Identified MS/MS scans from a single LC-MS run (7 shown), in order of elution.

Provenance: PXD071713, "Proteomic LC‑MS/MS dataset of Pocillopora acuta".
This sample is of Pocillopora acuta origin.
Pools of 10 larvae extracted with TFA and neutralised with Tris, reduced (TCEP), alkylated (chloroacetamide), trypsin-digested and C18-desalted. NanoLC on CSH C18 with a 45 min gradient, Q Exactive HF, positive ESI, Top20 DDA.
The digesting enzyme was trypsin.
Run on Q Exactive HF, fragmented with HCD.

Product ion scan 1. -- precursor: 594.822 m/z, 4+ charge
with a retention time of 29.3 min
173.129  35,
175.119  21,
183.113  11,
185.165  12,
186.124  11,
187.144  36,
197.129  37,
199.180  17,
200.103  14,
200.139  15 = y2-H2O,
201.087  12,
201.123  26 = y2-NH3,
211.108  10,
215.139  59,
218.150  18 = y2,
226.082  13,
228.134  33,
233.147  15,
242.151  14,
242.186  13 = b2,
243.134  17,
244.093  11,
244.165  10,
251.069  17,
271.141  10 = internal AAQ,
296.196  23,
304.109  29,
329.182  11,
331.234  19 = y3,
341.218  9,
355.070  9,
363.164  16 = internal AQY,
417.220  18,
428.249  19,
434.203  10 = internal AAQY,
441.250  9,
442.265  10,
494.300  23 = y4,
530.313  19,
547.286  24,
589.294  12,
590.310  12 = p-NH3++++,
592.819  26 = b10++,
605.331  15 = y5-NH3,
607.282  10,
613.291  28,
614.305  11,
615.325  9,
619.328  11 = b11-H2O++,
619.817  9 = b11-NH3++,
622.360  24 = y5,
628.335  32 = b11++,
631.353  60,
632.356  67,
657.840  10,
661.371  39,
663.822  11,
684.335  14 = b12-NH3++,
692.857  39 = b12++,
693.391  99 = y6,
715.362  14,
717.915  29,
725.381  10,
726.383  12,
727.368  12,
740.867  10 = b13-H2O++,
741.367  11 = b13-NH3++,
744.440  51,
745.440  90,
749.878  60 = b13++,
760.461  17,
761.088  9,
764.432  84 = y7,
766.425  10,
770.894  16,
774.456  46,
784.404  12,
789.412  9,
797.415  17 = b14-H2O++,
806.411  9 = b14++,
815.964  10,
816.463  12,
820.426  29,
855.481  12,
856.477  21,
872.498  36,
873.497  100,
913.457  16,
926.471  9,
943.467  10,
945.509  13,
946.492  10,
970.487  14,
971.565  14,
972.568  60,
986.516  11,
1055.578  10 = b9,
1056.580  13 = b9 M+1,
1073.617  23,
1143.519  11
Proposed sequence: IKNTKVNQEEAENLAAQYLAK picked at isotope +1
Chance of being right: 0.99
Other possibilities: none close
Modifications: none
Matched intensity: 29%
Protein match: Myosin motor domain-containing protein (pdam_00004233, A0A3M6UH47)

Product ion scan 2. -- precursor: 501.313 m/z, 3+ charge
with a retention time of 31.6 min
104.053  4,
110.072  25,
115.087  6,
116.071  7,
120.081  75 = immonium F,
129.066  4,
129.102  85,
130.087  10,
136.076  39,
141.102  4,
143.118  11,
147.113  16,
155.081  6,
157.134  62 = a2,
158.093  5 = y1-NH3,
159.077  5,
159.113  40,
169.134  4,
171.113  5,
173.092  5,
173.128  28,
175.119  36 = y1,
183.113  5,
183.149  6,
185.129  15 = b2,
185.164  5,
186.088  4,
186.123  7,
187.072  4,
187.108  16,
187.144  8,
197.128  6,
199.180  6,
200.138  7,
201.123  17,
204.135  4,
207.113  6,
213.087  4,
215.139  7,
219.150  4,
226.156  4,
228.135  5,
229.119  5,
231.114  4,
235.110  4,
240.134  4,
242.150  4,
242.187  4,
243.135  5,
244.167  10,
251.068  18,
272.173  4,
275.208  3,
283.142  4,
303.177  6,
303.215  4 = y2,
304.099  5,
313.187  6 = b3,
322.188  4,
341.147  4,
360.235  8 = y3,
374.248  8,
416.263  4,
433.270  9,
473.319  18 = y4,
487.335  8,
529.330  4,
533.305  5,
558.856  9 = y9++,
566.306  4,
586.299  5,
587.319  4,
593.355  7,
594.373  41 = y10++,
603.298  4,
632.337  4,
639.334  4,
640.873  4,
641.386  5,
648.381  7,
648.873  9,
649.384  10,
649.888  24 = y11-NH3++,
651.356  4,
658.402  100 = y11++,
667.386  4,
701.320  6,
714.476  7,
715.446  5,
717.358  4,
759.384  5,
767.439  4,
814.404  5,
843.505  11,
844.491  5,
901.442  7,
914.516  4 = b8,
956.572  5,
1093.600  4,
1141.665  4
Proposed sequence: AIQAIRNFLIGKR picked at isotope +2
Chance of being right: 0.99
Other possibilities: none close
Modifications: none
Matched intensity: 37%
Protein match: NADH dehydrogenase [ubiquinone] 1 alpha subcomplex subunit 7 (PMEA_00029715, A0AAU9XRU3)

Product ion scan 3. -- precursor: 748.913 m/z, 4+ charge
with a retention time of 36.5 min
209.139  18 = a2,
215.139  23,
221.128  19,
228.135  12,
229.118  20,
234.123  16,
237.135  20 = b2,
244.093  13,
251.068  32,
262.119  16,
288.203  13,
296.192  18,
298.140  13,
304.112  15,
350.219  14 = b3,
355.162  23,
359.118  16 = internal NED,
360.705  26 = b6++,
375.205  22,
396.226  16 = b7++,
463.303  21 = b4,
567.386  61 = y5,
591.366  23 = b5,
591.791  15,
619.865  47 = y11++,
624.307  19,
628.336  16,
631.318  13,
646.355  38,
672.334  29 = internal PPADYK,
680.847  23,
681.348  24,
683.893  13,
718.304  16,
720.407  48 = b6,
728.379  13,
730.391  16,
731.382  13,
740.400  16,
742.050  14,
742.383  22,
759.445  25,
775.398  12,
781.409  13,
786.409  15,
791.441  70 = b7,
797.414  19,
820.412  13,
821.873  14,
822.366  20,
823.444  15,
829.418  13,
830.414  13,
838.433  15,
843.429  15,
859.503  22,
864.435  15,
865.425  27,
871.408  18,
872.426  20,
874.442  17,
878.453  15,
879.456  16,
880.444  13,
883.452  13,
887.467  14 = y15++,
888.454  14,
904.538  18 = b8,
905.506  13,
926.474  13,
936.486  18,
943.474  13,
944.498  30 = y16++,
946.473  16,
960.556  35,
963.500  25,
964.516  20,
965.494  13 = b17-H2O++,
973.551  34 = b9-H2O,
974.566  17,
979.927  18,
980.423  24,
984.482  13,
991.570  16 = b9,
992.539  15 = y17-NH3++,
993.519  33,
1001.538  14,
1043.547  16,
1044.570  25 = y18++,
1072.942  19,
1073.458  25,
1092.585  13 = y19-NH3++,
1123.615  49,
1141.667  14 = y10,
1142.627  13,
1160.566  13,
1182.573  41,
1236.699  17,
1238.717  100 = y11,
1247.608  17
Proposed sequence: HVLIQEALSLNEDYKPPADYKPPIIK picked at isotope +1
Chance of being right: 0.98
Other possibilities: none close
Modifications: none
Matched intensity: 33%

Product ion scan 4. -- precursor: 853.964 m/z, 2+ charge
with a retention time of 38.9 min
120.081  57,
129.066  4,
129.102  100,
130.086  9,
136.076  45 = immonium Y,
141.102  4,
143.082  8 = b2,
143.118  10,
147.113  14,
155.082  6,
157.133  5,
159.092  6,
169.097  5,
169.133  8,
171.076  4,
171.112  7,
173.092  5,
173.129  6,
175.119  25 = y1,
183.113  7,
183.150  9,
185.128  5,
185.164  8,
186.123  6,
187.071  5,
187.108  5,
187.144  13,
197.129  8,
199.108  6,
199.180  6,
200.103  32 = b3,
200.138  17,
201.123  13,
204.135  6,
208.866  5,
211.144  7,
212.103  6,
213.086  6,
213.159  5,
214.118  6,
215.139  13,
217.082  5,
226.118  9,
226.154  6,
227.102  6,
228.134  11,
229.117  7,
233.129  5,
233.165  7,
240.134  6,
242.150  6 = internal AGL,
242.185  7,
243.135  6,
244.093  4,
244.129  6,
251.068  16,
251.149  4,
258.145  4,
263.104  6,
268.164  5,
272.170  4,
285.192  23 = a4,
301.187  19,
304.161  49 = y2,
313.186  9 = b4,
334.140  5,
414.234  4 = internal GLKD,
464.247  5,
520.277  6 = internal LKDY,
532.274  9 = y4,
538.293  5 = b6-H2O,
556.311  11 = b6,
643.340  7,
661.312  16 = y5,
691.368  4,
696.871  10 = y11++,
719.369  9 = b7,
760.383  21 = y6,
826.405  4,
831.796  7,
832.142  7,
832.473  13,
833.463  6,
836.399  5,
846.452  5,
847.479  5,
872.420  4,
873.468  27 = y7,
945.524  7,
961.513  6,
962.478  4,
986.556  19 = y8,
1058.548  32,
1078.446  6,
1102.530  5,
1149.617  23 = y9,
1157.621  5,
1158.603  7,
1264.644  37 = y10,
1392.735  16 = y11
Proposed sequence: AAGLKDYLLVELDER picked at isotope +2
Chance of being right: 0.99
Other possibilities: none close
Modifications: none
Matched intensity: 37%
Protein match: Glutaredoxin-2, mitochondrial (pdam_00015247, A0A3M6UI22)

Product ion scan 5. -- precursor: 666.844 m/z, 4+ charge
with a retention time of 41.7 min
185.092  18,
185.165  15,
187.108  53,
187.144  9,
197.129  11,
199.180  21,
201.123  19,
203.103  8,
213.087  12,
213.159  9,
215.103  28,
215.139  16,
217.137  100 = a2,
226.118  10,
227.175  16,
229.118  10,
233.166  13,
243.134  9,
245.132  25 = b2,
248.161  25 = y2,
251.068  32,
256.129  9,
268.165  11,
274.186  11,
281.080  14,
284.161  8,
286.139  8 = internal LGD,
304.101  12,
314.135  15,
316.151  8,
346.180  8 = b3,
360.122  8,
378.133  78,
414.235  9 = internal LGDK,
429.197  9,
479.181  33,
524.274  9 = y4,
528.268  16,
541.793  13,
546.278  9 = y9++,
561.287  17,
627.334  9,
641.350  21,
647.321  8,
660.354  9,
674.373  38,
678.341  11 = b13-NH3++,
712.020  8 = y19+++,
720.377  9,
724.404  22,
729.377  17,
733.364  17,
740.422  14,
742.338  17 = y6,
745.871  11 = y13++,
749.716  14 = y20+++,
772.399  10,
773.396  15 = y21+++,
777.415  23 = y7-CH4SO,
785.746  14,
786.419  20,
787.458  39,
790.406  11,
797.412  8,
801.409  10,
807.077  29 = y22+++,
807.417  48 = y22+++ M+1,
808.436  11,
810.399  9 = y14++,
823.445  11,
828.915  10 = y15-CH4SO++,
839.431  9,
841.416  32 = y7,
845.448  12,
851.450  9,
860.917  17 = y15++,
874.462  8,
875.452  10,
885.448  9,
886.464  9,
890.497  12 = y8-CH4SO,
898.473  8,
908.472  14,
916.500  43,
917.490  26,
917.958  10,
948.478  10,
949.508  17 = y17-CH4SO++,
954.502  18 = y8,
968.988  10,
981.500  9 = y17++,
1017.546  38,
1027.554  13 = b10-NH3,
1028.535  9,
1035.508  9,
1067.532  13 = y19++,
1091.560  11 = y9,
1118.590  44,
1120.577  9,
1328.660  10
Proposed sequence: MLTALGDKLTEAQAEHIVAM[Oxidation]FETK picked at isotope +1
Chance of being right: 0.99
Other possibilities: none close
Modifications: oxidation on M20
Matched intensity: 31%
Protein match: EF-hand domain-containing protein (pdam_00003671, A0A3M6V177)

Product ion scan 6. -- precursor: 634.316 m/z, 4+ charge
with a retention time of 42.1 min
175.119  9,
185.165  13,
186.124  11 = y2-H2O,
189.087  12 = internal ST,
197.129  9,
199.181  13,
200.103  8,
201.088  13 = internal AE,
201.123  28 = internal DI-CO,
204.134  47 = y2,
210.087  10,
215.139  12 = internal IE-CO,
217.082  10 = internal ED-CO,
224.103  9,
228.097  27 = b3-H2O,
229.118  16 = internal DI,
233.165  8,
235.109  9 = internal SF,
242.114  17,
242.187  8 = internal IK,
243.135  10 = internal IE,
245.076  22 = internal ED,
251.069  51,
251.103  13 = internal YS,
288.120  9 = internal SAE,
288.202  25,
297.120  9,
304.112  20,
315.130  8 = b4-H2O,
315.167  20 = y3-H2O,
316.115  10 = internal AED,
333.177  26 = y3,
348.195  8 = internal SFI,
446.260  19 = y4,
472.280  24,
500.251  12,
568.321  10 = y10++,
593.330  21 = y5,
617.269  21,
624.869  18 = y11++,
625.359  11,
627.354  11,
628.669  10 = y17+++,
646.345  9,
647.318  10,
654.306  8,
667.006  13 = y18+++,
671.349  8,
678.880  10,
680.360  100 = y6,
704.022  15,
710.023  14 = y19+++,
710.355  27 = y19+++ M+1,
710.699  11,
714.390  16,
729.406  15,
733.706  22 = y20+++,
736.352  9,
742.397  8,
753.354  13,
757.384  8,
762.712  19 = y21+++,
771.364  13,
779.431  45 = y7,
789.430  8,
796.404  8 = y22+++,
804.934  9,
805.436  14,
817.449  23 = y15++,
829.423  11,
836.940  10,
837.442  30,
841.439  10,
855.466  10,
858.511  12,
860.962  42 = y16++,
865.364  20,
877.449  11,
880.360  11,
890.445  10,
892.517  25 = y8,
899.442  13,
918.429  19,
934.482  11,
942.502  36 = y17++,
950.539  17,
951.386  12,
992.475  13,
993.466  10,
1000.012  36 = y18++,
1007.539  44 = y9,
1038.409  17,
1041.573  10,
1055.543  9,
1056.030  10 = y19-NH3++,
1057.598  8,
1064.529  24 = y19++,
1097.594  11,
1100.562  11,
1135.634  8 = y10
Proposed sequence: GSTSAEDYSGGRDIKDLVSFIEGK picked at isotope +3
Chance of being right: 0.99
Other possibilities: none close
Modifications: none
Matched intensity: 54%

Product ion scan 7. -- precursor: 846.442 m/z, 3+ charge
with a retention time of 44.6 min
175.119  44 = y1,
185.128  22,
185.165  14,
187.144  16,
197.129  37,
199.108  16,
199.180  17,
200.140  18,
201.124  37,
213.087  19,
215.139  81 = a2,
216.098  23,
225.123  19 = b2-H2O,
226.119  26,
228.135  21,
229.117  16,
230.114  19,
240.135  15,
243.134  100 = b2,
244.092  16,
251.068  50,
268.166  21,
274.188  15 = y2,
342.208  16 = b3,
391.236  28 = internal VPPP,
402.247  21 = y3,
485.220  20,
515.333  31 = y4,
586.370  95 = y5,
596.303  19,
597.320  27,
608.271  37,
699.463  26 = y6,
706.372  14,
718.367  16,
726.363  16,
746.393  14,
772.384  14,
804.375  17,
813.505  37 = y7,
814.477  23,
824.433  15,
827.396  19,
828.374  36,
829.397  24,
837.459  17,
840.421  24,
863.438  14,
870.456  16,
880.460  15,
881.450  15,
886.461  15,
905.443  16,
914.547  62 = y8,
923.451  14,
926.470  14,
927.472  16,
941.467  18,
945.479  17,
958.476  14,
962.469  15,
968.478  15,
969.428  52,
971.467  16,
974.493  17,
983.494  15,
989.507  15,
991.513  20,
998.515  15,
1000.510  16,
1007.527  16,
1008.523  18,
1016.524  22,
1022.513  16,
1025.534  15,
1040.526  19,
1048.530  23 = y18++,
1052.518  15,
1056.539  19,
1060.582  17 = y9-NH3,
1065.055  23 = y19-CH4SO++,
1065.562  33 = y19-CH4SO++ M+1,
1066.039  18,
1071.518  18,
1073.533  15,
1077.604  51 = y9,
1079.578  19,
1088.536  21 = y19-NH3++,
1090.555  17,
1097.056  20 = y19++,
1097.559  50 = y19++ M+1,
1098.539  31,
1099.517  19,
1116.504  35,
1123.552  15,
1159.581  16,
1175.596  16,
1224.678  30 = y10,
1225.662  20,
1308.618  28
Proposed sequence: ELVPPPVSM[Oxidation]TNEFYTNIALQVR picked at isotope +3
Chance of being right: 0.90
Other possibilities: none close
Modifications: oxidation on M9
Matched intensity: 35%
Protein match: Uncharacterized protein (PMEA_00028557, A0AAU9VZM7)